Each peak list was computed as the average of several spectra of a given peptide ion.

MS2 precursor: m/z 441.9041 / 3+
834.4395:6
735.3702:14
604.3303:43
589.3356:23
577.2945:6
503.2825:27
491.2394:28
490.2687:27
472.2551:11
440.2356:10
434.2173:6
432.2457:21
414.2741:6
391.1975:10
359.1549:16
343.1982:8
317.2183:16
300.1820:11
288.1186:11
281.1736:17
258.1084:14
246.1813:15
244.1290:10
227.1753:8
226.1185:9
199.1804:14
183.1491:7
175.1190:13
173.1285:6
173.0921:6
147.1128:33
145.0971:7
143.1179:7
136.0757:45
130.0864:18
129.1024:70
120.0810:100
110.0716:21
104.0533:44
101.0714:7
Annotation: [(104.0533, "imm M"), (120.0810, "imm F"), (129.1024, "y1-H2O"), (130.0864, "y1-NH3"), (145.0971, "internal TA-CO"), (147.1128, "y1"), (173.0921, "internal TA"), (244.1290, "internal DK"), (246.1813, "y2"), (258.1084, "internal ADA"), (288.1186, "internal TAD"), (317.2183, "y3"), (343.1982, "internal DKV"), (359.1549, "internal TADA"), (391.1975, "b3"), (432.2457, "y4"), (472.2551, "b4-H2O"), (490.2687, "b4"), (503.2825, "y5"), (589.3356, "b5"), (604.3303, "y6"), (735.3702, "y7"), (834.4395, "y8")]
Proposed peptide: FDKVVMTADAVK [very high, 99%]
Mods: none
Matched intensity: 71%
Bonds covered: 9 of 11
Protein: Large ribosomal subunit protein uL4 (rplD, P60723)
Location: 183-194
Protein's organism: Escherichia coli

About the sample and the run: The sample analysed here came from Escherichia coli. The experiment used HCD for fragmentation.